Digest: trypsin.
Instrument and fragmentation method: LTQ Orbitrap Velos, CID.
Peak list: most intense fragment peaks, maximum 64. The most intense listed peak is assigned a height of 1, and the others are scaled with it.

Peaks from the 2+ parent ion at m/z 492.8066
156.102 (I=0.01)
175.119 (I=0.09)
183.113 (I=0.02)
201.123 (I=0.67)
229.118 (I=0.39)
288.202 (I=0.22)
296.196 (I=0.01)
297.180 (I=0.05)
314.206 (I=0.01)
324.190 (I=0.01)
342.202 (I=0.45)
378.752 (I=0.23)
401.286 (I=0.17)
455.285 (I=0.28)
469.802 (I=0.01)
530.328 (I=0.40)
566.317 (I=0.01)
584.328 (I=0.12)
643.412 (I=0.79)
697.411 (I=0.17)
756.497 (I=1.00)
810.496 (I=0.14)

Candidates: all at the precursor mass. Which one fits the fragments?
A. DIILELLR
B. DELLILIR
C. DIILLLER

A (DIILELLR).

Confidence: 0.99
Peak assignments: 175.119 (y1), 201.123 (a2), 229.118 (b2), 288.202 (y2), 314.206 (a3), 324.190 (b3-H2O), 342.202 (b3), 378.752 (y6++), 401.286 (y3), 455.285 (b4), 530.328 (y4), 566.317 (b5-H2O), 584.328 (b5), 643.412 (y5), 697.411 (b6), 756.497 (y6), 810.496 (b7)